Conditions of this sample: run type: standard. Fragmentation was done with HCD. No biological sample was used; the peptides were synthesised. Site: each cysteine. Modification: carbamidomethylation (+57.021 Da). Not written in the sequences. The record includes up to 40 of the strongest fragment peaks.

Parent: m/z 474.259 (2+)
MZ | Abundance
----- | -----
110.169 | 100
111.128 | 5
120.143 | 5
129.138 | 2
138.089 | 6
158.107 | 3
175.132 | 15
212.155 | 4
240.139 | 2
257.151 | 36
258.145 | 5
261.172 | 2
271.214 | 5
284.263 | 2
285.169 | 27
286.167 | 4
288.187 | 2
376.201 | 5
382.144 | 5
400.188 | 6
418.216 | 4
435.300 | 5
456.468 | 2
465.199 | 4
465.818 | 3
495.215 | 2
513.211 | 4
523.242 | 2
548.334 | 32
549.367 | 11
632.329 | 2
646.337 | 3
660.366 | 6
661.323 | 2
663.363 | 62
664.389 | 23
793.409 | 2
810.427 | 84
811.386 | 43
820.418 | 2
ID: HFDLFLR (low, 60%)
Neutral mass: 946.503 Da
Ions assigned:
b3-18 382.144
y6-17 793.409